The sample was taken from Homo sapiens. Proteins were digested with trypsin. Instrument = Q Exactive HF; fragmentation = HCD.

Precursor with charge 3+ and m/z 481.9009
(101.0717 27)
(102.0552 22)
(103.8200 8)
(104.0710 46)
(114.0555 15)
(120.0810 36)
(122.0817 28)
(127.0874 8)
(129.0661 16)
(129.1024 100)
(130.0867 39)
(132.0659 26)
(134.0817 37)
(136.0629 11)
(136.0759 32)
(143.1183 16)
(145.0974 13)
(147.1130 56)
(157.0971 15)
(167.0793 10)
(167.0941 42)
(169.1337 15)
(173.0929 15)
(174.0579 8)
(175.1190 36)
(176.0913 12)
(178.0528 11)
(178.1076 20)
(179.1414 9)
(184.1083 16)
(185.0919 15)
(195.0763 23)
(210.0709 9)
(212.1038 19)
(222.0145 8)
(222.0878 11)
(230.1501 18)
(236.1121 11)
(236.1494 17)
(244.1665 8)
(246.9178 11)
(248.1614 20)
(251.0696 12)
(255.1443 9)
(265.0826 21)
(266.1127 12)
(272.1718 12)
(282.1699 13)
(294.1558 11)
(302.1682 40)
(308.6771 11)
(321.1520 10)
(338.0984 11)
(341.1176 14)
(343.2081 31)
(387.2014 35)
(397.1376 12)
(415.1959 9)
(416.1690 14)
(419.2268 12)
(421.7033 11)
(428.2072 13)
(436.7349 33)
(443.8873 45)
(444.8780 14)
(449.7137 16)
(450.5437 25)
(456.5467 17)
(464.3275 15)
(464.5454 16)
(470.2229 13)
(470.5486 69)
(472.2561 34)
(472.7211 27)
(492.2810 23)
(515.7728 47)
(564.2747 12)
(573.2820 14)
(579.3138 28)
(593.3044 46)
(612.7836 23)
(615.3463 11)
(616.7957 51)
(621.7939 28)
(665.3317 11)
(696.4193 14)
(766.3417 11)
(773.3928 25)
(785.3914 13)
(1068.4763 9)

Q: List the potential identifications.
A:
  NPSDSAVH[Carbamidomethyl]SPFTK | 90%

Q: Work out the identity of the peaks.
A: 129.1024 y1-H2O, 147.1130 y1, 616.7957 y11^2, 515.7728 y9^2, 443.8873 y12^3, 130.0867 y1-NH3, 120.0810 imm(F), 387.2014 y6^2, 472.2561 y8^2, 436.7349 y7^2, 579.3138 y5, 773.3928 y6, 492.2810 y4, 195.0763 b2-NH3, 248.1614 y2, 212.1038 b2, 230.1501 y2-H2O, 184.1083 a2, 573.2820 y10^2, 564.2747 y10-H2O^2, 397.1376 b4-NH3, 665.3317 y12^2